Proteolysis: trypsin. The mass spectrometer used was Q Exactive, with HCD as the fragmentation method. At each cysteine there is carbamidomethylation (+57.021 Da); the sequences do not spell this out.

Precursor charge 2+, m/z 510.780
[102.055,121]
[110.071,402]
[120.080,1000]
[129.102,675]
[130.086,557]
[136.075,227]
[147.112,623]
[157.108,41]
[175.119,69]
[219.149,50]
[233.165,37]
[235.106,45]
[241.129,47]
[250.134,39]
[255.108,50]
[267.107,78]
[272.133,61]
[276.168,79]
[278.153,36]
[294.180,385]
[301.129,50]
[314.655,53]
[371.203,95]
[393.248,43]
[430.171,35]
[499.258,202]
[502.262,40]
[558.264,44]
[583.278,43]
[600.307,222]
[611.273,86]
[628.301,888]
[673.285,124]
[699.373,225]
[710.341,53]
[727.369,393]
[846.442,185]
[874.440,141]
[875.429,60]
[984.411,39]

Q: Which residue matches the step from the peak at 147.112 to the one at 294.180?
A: gap=147.068; residue=phenylalanine (F); residue mass=147.068

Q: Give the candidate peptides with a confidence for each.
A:
* RDVQEVFK, probability 0.99

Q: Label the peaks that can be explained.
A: 120.080 immonium F, 628.301 b5, 129.102 y1-H2O, 147.112 y1, 130.086 y1-NH3, 727.369 b6, 294.180 y2, 699.373 a6, 600.307 a5, 499.258 b4, 846.442 a7, 874.440 b7, 102.055 immonium E, 371.203 b3, 611.273 b5-NH3, 276.168 y2-H2O, 272.133 b2, 314.655 b5++, 710.341 b6-NH3, 255.108 b2-NH3, 241.129 b4-H2O++, 393.248 y3, 502.262 parent-NH3++, 250.134 b4++

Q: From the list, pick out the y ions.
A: y1, y2 and y3.

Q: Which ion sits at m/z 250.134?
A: m/z 250.134 corresponds to b4++, i.e. the first 4 residues (RDVQ), charge 2+.

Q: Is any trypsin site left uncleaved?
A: Yes, 1; the enzyme did not cut after R1.